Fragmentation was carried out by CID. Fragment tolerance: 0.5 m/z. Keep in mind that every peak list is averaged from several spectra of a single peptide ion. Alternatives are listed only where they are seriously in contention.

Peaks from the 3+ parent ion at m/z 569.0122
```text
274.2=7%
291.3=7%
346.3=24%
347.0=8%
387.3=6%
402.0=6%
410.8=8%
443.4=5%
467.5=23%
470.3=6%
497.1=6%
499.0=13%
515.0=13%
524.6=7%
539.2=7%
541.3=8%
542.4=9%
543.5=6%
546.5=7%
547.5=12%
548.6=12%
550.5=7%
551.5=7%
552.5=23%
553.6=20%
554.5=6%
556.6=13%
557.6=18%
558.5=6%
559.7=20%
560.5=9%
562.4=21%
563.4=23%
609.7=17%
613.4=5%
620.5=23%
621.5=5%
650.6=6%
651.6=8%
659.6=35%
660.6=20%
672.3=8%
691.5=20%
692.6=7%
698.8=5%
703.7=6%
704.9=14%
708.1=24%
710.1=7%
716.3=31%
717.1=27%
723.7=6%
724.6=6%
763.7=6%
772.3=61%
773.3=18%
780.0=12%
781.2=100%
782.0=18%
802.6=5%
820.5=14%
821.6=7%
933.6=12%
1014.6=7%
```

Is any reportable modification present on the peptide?
Yes, it carries an iTRAQ 4-plex tag on the N-terminus, an iTRAQ 4-plex tag on K11 and an iTRAQ 4-plex tag on K12.

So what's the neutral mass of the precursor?
1704.015 Da, obtained as 3 × (m/z − 1.00728).

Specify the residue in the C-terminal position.
Lysine (K).

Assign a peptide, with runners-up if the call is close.
[+144.1021]-ELTNGILEAGK[+144.1021]K[+144.1021]
Chance of being right: 99%
Could also be: none close

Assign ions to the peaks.
291.3 (y1) | 346.3 (y4++) | 387.3 (b2) | 443.4 (b7++) | 467.5 (y6++) | 470.3 (b3-H2O) | 499.0 (b8-H2O++) | 515.0 (y7-H2O++) | 546.5 (y2-NH3) | 552.5 (y8++) | 609.7 (y9++) | 620.5 (y3) | 621.5 (y3 13C) | 659.6 (b5 or y10++) | 691.5 (y4) | 692.6 (y4 13C) | 708.1 (b11++) | 716.3 (y11++) | 772.3 (b6) | 773.3 (b6 13C) | 802.6 (y5-H2O) | 820.5 (y5) | 821.6 (y5 13C) | 933.6 (y6) | 1014.6 (b8)

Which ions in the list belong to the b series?
b2, b6, b7, b8 and b11.

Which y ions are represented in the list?
y1, y3, y4, y5, y6, y8, y9 and y11.

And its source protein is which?
Glutamate-1-semialdehyde 2,1-aminomutase 1, chloroplastic (GSA1, P42799), residues 379 to 390; it is shared, with other genes numbering 1.